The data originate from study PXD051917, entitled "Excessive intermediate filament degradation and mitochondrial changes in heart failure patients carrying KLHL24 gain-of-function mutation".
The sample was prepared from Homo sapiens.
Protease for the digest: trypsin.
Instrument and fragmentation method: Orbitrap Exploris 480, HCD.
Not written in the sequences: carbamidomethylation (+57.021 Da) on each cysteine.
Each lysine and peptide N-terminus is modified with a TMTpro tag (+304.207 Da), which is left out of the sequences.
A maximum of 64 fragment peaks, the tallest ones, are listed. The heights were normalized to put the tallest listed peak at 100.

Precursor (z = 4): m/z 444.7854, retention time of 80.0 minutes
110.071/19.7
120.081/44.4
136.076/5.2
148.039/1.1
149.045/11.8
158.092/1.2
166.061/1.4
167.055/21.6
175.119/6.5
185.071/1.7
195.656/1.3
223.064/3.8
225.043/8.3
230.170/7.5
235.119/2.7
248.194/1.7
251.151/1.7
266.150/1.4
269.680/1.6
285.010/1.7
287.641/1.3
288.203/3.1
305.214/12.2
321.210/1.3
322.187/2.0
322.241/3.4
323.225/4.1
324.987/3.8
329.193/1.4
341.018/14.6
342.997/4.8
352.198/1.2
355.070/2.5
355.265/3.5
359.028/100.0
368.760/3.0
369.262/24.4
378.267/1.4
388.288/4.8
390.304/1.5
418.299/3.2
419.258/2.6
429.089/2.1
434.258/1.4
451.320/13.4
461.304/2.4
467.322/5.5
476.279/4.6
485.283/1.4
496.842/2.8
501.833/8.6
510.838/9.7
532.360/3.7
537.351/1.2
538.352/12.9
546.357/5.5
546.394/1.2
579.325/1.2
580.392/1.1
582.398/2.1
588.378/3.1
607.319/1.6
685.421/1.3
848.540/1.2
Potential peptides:
* KPVSAFSK: almost certain, 99%
Formula: C64[13C]21H141N13[15N]6O20 | Explained intensity: 32% | Cleavages seen: 6 of 7 | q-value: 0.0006 | Source protein: Myosin-binding protein C, cardiac-type (MYBPC3, Q14896) | Position in protein: 7-14 | Measured neutral mass: 1775.112 Da | Residues whose order the peaks leave open: P2-V3
Annotated peaks:
y(1)+: 451.320
y(2)+: 538.352
y(2)++: 269.680
y(3)+: 685.421
b(1)++: 369.262
b(3)++: 467.322
b(4)++: 510.838
b(5)++: 546.357
b(4)-H2O++: 501.833
b(5)-H2O++: 537.351
Imm-F: 120.081
cleaved tag: 305.214